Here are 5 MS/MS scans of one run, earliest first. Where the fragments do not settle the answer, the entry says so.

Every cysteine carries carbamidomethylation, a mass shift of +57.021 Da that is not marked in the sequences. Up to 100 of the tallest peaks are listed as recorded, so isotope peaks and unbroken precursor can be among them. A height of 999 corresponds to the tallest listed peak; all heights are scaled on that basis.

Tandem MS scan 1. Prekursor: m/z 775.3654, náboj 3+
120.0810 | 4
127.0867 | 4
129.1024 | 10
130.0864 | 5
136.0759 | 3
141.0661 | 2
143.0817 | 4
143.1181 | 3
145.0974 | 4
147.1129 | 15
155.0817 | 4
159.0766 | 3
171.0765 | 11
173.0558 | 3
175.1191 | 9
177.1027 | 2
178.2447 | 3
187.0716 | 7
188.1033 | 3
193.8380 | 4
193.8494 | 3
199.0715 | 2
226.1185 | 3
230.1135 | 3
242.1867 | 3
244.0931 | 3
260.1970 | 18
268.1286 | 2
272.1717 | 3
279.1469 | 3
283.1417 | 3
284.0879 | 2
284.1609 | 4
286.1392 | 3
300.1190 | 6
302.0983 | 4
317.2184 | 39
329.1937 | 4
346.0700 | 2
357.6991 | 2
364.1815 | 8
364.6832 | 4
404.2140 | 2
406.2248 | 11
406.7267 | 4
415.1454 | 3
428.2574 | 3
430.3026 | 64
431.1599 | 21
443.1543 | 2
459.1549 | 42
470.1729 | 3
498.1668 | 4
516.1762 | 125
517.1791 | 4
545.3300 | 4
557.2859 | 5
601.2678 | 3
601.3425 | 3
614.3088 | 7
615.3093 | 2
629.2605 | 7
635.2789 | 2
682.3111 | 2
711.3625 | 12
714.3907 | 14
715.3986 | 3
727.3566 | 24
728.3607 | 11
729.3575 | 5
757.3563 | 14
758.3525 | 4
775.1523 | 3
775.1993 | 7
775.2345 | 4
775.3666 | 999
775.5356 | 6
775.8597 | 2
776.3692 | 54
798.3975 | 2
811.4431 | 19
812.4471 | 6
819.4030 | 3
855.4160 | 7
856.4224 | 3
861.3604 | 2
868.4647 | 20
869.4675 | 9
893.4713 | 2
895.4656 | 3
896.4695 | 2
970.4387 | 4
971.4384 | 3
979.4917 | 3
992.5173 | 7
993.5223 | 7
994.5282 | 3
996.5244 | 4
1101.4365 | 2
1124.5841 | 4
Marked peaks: 159.0766 a2, 175.1191 y1, 187.0716 b2, 357.6991 y7 2+, 406.2248 y8 2+, 406.7267 y8 2+ 13C, 601.3425 y6, 714.3907 y7, 715.3986 y7 13C, 775.3666 p 3+, 811.4431 y8, 812.4471 y8 13C, 868.4647 y9, 869.4675 y9 13C, 979.4917 y10-NH3, 996.5244 y10, 1101.4365 b11, 1124.5841 y12
Top candidate: GEEGDQGELGEVGAQGPP(+15.99)GAQGLR (40%)

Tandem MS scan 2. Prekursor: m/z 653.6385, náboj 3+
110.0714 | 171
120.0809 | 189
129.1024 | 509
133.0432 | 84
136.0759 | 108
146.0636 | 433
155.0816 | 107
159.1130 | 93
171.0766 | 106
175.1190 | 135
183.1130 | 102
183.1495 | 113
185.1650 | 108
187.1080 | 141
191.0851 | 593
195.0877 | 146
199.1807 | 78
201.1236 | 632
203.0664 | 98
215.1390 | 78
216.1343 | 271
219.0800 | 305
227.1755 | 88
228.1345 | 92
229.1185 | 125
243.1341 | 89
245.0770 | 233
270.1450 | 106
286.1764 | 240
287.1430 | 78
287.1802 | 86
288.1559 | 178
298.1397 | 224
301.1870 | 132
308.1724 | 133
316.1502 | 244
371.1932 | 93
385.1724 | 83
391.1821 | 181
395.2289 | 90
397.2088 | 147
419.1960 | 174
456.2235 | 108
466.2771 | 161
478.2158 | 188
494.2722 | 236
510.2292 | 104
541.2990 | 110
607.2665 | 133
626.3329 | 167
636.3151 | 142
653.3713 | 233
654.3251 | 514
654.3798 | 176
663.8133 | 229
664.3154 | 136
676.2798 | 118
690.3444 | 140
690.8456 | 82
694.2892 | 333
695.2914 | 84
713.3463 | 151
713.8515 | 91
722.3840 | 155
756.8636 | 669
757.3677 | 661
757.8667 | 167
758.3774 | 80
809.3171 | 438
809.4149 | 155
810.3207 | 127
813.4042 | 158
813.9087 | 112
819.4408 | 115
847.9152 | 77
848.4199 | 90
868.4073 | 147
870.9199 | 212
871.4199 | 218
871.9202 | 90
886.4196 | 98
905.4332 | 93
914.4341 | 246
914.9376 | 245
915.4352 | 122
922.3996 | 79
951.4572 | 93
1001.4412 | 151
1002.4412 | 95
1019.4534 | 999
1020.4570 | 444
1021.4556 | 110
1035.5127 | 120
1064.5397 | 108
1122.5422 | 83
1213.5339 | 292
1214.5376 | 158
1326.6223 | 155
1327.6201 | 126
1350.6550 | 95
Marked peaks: none
Top candidate: no reliable match

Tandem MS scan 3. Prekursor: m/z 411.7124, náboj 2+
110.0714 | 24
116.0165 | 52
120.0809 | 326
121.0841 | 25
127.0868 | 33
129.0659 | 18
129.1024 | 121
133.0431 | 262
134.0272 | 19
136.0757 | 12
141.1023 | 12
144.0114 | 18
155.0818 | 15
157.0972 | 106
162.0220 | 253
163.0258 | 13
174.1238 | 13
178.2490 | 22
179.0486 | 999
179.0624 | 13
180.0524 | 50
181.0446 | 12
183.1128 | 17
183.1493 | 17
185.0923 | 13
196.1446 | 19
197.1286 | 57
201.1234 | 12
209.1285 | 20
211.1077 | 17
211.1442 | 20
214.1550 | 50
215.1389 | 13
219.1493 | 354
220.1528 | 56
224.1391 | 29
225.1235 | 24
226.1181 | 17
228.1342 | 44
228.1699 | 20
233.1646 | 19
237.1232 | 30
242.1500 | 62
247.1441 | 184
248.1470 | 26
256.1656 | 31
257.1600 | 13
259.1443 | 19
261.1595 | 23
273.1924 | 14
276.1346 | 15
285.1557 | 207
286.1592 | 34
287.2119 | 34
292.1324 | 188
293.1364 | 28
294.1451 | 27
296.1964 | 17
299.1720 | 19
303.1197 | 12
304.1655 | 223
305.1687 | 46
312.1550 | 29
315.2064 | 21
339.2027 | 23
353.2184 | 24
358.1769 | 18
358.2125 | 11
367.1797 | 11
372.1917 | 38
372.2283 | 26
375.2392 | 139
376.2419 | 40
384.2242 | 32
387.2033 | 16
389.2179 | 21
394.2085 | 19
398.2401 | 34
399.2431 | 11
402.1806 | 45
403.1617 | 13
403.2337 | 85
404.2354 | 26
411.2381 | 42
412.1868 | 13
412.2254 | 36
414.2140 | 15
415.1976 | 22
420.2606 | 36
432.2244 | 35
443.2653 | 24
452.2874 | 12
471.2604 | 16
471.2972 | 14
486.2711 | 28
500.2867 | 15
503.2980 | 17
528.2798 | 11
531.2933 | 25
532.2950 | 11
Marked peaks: 120.0809 immonium F, 121.0841 immonium F 13C, 129.1024 int. VG-CO, 133.0431 immonium C(cam), 157.0972 int. VG, 179.0486 y1, 180.0524 y1 13C, 214.1550 int. QL-CO, 219.1493 a2, 220.1528 a2 13C, 228.1342 int. VQ, 242.1500 int. QL, 247.1441 b2, 248.1470 b2 13C, 256.1656 int. VGV, 285.1557 int. GVQ, 286.1592 int. GVQ 13C, 292.1324 y2, 293.1364 y2 13C, 304.1655 b3, 305.1687 b3 13C, 375.2392 a4, 376.2419 a4 13C, 384.2242 int. VGVQ, 398.2401 int. GVQL, 399.2431 int. GVQL 13C, 402.1806 y3-H2O, 403.1617 y3-NH3, 403.2337 b4, 404.2354 b4 13C, 503.2980 a5, 531.2933 b5, 532.2950 b5 13C
Top candidate: FVGVQLC (90%)

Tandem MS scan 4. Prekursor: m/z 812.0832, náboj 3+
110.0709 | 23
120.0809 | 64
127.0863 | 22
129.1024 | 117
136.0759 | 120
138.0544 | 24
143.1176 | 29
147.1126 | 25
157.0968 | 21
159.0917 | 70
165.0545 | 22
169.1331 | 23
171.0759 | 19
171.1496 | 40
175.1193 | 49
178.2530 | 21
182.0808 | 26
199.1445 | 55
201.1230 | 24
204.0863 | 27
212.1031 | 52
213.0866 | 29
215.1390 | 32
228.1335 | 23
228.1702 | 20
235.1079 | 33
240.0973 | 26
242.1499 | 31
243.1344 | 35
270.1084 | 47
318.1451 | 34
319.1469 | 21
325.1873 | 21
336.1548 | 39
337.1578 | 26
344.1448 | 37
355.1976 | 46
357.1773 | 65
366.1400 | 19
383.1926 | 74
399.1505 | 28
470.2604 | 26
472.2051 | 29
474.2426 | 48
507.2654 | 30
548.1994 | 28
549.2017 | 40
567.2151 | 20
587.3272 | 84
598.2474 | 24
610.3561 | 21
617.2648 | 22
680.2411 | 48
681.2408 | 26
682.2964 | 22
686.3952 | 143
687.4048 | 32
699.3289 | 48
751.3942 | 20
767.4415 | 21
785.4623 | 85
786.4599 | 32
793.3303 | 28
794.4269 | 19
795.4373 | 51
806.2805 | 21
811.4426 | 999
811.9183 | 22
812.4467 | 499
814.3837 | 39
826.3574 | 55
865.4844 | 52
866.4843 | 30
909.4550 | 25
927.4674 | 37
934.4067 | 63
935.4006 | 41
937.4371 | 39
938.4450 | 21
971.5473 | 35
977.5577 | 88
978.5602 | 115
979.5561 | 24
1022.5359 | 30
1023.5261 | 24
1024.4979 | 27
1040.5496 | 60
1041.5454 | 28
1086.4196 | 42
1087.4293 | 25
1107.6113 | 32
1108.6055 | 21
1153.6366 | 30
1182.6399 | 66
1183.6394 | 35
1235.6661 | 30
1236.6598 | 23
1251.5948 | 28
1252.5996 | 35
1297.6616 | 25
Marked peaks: 159.0917 immonium W, 171.1496 a2, 175.1193 y1, 199.1445 b2, 357.1773 int. QID, 399.1505 int. DPEG, 474.2426 y4, 587.3272 y5, 598.2474 int. PEGDAQ, 686.3952 y6, 687.4048 y6 13C, 785.4623 y7, 786.4599 y7 13C, 971.5473 y8, 1024.4979 b10, 1182.6399 y10, 1183.6394 y10 13C, 1252.5996 b12, 1297.6616 y11
Top candidate: VVLDPEGDAQIDPNWVVLNQGR (99%)

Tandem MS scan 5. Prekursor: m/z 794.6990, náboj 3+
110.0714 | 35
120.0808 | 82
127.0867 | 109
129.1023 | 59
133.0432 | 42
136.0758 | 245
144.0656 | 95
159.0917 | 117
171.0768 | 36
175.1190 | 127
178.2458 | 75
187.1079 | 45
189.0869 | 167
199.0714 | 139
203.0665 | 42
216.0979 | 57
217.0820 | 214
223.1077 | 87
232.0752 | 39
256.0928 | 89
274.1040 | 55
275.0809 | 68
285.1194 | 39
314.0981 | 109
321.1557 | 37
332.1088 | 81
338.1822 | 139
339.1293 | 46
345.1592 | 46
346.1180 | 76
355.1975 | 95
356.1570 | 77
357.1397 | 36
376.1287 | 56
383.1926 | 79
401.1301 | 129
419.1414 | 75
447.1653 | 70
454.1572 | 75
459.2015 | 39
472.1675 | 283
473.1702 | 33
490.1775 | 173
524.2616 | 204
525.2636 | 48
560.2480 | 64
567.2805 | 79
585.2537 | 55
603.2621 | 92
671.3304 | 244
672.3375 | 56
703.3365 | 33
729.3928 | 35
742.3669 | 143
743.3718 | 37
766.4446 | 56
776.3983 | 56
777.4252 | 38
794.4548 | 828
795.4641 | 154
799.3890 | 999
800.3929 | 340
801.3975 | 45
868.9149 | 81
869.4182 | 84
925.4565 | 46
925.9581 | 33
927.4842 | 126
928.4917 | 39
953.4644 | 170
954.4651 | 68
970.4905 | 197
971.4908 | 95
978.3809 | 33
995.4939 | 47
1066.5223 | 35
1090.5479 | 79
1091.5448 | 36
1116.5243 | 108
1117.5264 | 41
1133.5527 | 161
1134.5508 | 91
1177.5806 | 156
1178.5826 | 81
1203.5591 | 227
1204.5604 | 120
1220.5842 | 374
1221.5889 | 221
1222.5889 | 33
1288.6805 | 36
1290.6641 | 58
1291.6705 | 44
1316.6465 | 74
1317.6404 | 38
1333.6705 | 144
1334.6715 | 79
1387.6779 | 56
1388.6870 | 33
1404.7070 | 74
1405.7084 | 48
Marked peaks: 120.0808 immonium F, 133.0432 immonium C(cam), 136.0758 immonium Y, 159.0917 immonium W, 175.1190 y1, 189.0869 a2, 199.0714 b2-H2O, 203.0665 int. DS, 216.0979 int. TN, 217.0820 b2, 232.0752 int. CA, 256.0928 int. DSA-H2O, 274.1040 int. DSA, 275.0809 int. NC, 314.0981 b3-H2O, 321.1557 y2-NH3, 332.1088 b3, 338.1822 y2, 345.1592 int. CAL, 346.1180 int. NCA, 376.1287 int. TNC, 401.1301 b4-H2O, 419.1414 b4, 447.1653 int. TNCA, 459.2015 int. NCAL, 472.1675 b5-H2O, 473.1702 b5-H2O 13C, 490.1775 b5, 524.2616 y3, 525.2636 y3 13C, 567.2805 y8 2+, 585.2537 b6-H2O, 603.2621 b6, 671.3304 y4, 672.3375 y4 13C, 742.3669 y5, 743.3718 y5 13C, 799.3890 y6, 800.3929 y6 13C, 801.3975 y6 13C2, 953.4644 y7-NH3, 954.4651 y7-NH3 13C, 970.4905 y7, 971.4908 y7 13C, 978.3809 b9, 1116.5243 y8-NH3, 1117.5264 y8-NH3 13C, 1133.5527 y8, 1134.5508 y8 13C, 1203.5591 y9-NH3, 1204.5604 y9-NH3 13C, 1220.5842 y9, 1221.5889 y9 13C, 1222.5889 y9 13C2, 1316.6465 y10-NH3, 1317.6404 y10-NH3 13C, 1333.6705 y10, 1334.6715 y10 13C, 1387.6779 y11-NH3, 1388.6870 y11-NH3 13C, 1404.7070 y11, 1405.7084 y11 13C
Top candidate: DTDSAITNCALSYK(+43.01)GAFWYR (90%)

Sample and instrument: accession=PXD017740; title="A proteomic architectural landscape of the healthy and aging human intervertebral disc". Organism: Homo sapiens. Cleaved with trypsin. MS instrument: Orbitrap Fusion Lumos | fragmentation: HCD.